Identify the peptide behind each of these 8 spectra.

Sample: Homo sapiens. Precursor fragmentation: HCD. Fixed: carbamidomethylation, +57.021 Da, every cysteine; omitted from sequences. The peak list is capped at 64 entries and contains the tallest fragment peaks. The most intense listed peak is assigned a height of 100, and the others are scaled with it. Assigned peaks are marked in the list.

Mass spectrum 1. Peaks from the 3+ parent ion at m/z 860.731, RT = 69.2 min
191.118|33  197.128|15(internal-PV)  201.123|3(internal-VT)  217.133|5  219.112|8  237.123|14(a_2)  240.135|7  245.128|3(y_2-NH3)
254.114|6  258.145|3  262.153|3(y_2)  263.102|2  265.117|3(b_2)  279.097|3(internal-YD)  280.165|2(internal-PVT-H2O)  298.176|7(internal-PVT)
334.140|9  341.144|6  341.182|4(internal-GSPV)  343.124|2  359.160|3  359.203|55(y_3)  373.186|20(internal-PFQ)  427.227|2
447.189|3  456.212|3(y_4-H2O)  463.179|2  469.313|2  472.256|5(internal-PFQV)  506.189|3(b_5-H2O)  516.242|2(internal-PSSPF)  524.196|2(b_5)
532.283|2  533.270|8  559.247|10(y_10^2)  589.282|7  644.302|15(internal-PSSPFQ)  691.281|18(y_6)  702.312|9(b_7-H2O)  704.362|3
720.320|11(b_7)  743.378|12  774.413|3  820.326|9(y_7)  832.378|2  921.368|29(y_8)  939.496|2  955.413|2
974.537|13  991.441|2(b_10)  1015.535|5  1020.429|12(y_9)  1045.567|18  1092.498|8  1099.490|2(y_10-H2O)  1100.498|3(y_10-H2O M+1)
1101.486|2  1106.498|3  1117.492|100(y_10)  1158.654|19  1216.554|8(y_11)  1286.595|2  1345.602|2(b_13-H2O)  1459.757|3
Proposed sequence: TYDGSPVPSSPFQVPVTEGCDPSR via the M+1 peak, probability 0.90
Modified residues: only the fixed ones
Monoisotopic mass: 2578.1646 Da
Order not fixed by the main ion series: T1-Y2, D3-S5, P6-V7, P8-S10, P11-Q13, G19-D21, S23-R24

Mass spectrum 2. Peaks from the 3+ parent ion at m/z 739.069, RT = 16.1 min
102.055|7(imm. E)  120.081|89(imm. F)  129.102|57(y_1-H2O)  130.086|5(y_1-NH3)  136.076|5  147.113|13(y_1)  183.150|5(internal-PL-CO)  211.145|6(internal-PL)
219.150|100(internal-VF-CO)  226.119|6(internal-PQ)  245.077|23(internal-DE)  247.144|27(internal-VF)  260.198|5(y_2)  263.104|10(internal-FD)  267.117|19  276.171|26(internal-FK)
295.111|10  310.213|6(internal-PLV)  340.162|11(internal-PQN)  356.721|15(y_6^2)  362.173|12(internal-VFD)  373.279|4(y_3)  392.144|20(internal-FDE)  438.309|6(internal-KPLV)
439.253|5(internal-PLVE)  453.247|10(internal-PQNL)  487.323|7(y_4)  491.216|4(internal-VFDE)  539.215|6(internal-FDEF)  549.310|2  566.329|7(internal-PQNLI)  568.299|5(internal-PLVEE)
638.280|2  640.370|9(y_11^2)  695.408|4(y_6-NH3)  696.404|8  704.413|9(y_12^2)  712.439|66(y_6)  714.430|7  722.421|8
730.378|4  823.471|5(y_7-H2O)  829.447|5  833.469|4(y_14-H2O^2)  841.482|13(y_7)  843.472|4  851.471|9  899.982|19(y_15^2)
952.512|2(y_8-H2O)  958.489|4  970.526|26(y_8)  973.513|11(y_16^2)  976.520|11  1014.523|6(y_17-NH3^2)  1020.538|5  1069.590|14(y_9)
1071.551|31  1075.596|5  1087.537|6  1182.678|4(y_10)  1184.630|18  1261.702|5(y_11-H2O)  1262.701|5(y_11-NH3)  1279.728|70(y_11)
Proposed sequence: [Acetyl]-KVFDEFKPLVEEPQNLIK, probability 0.95
Modified residues: acetylation on the N-terminus
Monoisotopic mass: 2214.1936 Da
Order not fixed by the main ion series: K1-V2, D4-F6, P13-Q14

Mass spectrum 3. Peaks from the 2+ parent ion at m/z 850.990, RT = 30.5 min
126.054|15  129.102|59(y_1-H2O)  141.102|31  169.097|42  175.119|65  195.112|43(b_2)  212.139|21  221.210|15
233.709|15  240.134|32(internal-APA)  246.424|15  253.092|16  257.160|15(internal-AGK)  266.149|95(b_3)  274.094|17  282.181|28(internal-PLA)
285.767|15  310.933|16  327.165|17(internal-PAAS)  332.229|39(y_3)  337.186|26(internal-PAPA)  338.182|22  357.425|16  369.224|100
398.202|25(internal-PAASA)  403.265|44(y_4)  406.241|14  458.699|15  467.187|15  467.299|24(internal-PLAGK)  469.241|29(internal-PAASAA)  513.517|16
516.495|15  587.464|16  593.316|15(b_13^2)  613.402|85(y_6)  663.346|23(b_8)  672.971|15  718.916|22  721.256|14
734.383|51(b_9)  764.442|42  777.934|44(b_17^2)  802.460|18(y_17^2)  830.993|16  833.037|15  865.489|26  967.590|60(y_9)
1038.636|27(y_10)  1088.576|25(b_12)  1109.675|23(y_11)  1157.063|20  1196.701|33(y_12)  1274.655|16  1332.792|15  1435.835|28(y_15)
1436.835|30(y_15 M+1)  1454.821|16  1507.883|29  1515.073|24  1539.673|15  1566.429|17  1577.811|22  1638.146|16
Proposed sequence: PPAPAASAAPEKPLAGKK, probability 0.99
Modified residues: none
Monoisotopic mass: 1699.9621 Da
Order not fixed by the main ion series: P4-A6, P10-K12, G16-K17

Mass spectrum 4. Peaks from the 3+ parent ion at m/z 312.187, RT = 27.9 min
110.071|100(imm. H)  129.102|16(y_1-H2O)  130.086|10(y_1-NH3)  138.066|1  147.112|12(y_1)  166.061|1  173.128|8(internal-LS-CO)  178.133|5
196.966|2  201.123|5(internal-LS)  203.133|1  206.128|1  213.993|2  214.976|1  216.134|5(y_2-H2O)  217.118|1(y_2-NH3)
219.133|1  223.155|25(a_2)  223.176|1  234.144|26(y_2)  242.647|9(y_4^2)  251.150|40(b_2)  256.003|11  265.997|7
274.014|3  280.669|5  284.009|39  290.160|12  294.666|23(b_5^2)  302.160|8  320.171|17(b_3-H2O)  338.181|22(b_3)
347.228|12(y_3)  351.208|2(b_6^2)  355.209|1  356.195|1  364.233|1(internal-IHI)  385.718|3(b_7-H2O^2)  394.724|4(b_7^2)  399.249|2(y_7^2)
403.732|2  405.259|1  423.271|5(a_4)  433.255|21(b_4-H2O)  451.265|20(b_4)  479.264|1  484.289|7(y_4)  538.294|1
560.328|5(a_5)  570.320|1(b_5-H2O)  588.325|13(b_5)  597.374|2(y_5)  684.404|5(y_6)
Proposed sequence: HLSIHISK, probability 0.99
Modified residues: none
Monoisotopic mass: 933.5396 Da
Order not fixed by the main ion series: none

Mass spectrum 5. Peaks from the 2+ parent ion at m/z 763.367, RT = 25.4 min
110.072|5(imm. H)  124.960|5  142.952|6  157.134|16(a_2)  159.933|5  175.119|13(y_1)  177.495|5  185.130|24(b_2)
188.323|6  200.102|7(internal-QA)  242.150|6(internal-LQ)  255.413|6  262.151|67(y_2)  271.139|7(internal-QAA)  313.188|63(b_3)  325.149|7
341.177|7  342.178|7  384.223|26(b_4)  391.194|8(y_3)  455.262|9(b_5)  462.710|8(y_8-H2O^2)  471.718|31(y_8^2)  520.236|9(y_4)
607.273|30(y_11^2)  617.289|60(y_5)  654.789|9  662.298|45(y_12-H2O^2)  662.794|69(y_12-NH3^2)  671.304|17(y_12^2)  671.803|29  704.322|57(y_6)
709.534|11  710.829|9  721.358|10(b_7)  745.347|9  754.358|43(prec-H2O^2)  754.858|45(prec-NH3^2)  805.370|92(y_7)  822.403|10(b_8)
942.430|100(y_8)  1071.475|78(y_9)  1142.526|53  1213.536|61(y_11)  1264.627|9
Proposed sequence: ALQAAEHTSPEESR, probability 0.99
Modified residues: none
Monoisotopic mass: 1524.7168 Da
Order not fixed by the main ion series: A1-L2

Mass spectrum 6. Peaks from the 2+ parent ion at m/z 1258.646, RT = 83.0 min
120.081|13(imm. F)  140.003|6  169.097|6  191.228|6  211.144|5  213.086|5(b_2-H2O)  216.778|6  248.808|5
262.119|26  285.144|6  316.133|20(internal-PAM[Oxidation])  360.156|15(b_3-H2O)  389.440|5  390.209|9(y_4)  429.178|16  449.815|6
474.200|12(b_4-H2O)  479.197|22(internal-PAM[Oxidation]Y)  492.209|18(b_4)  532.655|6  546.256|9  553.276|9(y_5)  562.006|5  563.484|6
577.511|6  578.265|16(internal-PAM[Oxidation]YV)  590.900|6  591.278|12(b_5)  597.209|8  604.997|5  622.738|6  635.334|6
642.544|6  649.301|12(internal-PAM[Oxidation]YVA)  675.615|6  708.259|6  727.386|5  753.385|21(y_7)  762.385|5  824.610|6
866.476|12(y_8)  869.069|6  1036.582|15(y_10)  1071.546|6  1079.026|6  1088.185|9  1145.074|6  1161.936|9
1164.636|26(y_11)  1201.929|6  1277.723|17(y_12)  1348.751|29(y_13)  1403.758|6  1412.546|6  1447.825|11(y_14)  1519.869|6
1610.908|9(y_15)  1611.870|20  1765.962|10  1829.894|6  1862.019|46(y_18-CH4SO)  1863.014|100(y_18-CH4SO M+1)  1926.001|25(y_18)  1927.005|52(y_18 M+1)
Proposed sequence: ETFNVPAM[Oxidation]YVAIQAVLSLYASGR, probability 0.99
Modified residues: oxidation on M8
Monoisotopic mass: 2515.2781 Da
Order not fixed by the main ion series: E1-N4, P6-M8, A14-V15, S17-L18, A20-R23

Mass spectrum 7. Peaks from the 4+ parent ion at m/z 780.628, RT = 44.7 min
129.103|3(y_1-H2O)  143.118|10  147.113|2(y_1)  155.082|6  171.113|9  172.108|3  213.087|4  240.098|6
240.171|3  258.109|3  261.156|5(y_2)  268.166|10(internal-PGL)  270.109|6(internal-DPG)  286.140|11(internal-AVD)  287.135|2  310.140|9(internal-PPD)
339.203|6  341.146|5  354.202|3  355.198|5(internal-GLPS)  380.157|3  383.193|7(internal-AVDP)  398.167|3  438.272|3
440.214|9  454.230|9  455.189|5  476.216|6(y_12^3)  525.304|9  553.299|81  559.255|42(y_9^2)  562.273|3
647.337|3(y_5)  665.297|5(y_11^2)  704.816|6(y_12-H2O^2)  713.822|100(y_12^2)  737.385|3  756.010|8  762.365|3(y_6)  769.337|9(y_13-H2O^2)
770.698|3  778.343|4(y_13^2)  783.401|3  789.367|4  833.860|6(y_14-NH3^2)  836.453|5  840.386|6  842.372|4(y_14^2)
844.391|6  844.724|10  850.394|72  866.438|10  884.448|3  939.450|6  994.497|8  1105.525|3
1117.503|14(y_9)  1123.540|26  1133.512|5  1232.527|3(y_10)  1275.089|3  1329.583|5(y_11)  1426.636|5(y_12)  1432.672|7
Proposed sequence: CPSKAVDPGLPSVKQEPPDPEEDKEENK, probability 0.90
Modified residues: only the fixed ones
Monoisotopic mass: 3118.4765 Da
Order not fixed by the main ion series: C1-K14, P20-E22, K24-E26

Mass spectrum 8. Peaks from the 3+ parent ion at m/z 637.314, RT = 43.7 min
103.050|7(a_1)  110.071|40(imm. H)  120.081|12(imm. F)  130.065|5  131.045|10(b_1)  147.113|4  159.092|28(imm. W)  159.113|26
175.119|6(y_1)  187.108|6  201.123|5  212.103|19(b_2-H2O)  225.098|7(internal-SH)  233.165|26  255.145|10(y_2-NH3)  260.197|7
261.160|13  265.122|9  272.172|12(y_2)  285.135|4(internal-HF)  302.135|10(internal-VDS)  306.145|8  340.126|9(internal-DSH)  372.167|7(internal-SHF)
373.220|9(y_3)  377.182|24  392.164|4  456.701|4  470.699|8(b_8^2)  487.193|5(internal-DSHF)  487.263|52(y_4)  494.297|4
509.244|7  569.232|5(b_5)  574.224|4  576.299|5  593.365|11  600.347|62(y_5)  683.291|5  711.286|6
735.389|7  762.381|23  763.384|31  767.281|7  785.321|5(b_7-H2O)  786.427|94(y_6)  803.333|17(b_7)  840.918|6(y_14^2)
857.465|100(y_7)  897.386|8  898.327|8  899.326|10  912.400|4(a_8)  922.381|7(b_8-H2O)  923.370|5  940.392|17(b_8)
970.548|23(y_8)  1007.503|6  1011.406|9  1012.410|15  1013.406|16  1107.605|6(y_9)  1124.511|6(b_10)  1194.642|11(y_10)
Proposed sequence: [Carbamyl]-SVDSHFSHLAWINTPR, probability 0.99
Modified residues: carbamylation on the N-terminus
Monoisotopic mass: 1908.9231 Da
Order not fixed by the main ion series: D3-H5